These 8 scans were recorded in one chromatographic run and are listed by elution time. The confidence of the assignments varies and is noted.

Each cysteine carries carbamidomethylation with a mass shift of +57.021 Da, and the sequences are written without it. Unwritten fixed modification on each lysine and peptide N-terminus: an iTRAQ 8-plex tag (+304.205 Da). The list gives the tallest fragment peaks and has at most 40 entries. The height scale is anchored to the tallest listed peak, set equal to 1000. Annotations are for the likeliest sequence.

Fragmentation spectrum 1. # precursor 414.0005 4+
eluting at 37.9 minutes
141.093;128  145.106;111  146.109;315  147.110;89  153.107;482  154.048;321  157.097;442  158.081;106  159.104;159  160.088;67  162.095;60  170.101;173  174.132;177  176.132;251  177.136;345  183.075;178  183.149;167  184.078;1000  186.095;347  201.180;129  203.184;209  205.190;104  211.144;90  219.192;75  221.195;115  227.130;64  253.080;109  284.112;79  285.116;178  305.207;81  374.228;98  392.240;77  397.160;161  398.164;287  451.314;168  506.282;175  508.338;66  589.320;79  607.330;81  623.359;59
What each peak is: 451.314 = y(1), 508.338 = y(2), 623.359 = y(3), 392.240 = b(1), 506.282 = b(2), 607.330 = b(3), 589.320 = b(3)-H2O, 305.207 = cleaved tag
Best hit: SNTPILVDGK via the M+1 peak
Probability correct: 0.90
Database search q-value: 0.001
Residues whose order the peaks leave open: P4-V7

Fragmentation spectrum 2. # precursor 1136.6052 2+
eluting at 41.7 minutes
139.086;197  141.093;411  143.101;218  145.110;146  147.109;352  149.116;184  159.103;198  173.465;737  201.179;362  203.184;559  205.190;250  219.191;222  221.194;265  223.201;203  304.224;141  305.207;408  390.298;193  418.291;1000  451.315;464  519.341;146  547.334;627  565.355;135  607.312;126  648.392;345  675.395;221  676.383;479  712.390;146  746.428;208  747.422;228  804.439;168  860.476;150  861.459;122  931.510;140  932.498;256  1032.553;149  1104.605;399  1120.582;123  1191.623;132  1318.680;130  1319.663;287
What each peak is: 451.315 = y(1), 565.355 = y(2), 418.291 = b(1), 547.334 = b(2), 676.383 = b(3), 747.422 = b(4), 804.439 = b(5), 861.459 = b(6), 932.498 = b(7), 390.298 = a(1), 519.341 = a(2), 648.392 = a(3)
Best hit: LEEAGGASSVQIEMNK via the M+1 peak
Probability correct: 0.98
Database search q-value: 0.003
Organism: Sus scrofa
Residues whose order the peaks leave open: S8-M14

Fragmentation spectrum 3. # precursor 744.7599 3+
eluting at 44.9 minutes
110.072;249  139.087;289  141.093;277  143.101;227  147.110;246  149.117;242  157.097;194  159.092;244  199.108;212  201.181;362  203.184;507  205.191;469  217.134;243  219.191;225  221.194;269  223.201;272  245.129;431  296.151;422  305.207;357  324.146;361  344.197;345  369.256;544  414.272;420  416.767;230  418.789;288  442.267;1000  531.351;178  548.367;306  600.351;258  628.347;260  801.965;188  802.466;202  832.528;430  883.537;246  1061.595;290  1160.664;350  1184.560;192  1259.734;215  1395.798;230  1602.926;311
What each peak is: 548.367 = y(2), 832.528 = y(5), 416.767 = y(5)++, 1061.595 = y(7), 1160.664 = y(8), 1259.734 = y(9), 1602.926 = y(12), 801.965 = y(12)++, 442.267 = b(1), 628.347 = b(2), 414.272 = a(1), 600.351 = a(2), 344.197 = PFV internal, 110.072 = H immonium, 159.092 = W immonium, 802.466 = y(12)++ M+1
Best hit: HWPFVVVNDAGRPK via the M+2 peak
Probability correct: 0.99
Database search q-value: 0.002
Residues whose order the peaks leave open: P3-V5, N8-D9, A10-R12, P13-K14

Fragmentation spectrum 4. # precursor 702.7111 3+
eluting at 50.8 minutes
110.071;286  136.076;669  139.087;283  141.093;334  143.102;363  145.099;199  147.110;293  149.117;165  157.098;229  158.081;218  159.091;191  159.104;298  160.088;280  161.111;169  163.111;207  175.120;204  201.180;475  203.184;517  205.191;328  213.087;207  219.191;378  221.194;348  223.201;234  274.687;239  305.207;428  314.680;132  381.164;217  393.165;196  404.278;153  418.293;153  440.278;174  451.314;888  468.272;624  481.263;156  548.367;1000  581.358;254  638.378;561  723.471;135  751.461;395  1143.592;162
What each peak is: 451.314 = y(1), 548.367 = y(2), 274.687 = y(2)++, 481.263 = y(6)++, 468.272 = b(1), 581.358 = b(2), 638.378 = b(3), 751.461 = b(4), 1143.592 = b(7), 440.278 = a(1), 213.087 = DP internal, 136.076 = Y immonium
Best hit: YLGLYNDPNSN(deam)PK via the M+2 peak
Probability correct: 0.60
Other candidates: YLGLYNDPN(deam)SNPK via the M+2 peak (0.25)
Organism: Sus scrofa

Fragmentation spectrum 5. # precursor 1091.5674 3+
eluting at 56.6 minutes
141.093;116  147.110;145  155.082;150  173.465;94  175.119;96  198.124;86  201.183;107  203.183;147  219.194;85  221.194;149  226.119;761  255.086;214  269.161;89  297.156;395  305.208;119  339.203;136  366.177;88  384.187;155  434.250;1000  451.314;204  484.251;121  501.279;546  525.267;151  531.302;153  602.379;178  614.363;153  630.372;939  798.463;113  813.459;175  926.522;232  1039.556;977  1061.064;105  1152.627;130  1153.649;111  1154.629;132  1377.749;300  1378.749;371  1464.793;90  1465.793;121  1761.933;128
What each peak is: 175.119 = y(1), 501.279 = y(4), 614.363 = y(5), 813.459 = y(7), 1039.556 = y(9), 1152.627 = y(10), 1377.749 = y(12), 1464.793 = y(13), 434.250 = b(1), 531.302 = b(2), 630.372 = b(3), 798.463 = b(5), 926.522 = b(6), 1154.629 = b(8), 484.251 = y(4)-NH3, 602.379 = a(3), 155.082 = PG internal, 198.124 = PQ-CO internal, 226.119 = PQ internal, 297.156 = PAQ internal, 339.203 = PQL internal, 384.187 = ASPQ internal, 525.267 = PAQLN(deam) internal, 1378.749 = y(12) M+1, 1465.793 = y(13) M+1
Best hit: EPVPAQLN(deam)GATEPGAASPQLPEAQLPQTR
Probability correct: 0.85
Residues whose order the peaks leave open: P4-A5, L7-N8, G9-A16, P18-Q19, P21-E22, A23-Q24, P26-T28

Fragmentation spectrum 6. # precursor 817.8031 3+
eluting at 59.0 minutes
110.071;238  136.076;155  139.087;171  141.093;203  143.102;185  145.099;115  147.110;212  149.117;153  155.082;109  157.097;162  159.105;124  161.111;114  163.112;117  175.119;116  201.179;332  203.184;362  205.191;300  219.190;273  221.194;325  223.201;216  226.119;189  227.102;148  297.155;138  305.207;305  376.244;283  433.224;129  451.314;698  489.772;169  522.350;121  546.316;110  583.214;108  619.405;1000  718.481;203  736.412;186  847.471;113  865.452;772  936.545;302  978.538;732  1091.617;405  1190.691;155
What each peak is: 451.314 = y(1), 522.350 = y(2), 619.405 = y(3), 718.481 = y(4), 376.244 = b(1), 736.412 = b(5), 865.452 = b(6), 978.538 = b(7), 1091.617 = b(8), 1190.691 = b(9), 546.316 = b(3)-H2O
Best hit: ATSTAELLVQGEEVVPAK via the M+1 peak
Probability correct: 0.98
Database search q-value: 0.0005
Residues whose order the peaks leave open: T2-A5, Q10-V14

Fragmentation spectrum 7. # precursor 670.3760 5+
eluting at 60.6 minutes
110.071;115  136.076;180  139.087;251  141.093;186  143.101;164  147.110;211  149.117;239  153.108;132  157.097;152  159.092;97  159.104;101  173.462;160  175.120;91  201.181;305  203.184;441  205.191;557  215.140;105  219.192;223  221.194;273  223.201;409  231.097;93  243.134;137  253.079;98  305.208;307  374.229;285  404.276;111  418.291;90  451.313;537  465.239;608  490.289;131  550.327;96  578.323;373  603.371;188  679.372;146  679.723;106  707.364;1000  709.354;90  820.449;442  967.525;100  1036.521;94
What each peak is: 451.313 = y(1), 679.723 = y(9)+++, 465.239 = b(1), 578.323 = b(2), 707.364 = b(3), 820.449 = b(4), 967.525 = b(5), 550.327 = a(2), 679.372 = a(3), 136.076 = Y immonium, 305.208 = cleaved tag
Best hit: CLELFTELAEDKENYKK via the M+1 peak
Probability correct: 0.85
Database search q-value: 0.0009
Residues whose order the peaks leave open: T6-L8, A9-K16

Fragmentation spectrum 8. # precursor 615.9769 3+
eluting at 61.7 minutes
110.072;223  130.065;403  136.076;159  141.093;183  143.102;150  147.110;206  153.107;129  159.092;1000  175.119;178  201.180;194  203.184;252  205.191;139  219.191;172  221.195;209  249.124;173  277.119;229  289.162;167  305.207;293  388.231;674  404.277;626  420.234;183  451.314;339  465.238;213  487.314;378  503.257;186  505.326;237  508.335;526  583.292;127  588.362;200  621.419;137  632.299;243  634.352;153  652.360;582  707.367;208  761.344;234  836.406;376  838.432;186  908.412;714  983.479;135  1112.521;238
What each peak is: 175.119 = y(1), 289.162 = y(3), 388.231 = y(4), 503.257 = y(5), 632.299 = y(6), 761.344 = y(7), 908.412 = y(8), 404.277 = b(1), 505.326 = b(2), 652.360 = b(3), 838.432 = b(4), 487.314 = b(2)-H2O, 588.362 = b(3)-CH4SO, 634.352 = b(3)-H2O, 249.124 = FE-CO internal, 277.119 = FE internal, 159.092 = W immonium
Best hit: VTM(ox)WVFEEDVGGR via the M+1 peak
Probability correct: 0.99
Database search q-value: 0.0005
Residues whose order the peaks leave open: none

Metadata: Derived from Sus scrofa domesticus. Muscle lysed in SDS/urea buffer with PMSF, reduced with TCEP, alkylated with iodoacetamide, trypsin digested, iTRAQ 8-plex labelled, pooled and fractionated; nano-LC-MS/MS on an Orbitrap instrument. Sample conditions: run type: fraction series; strain: Duroc x Landrace x Large White crossbred; material: longissimus dorsi skeletal muscle; multiplexed diets: control (1.31% lysine), lysine deficiency (0.83% lysine), lysine rescue, pooled reference; fraction: 12. The protease used was trypsin. Data were collected with HCD fragmentation on Orbitrap Fusion.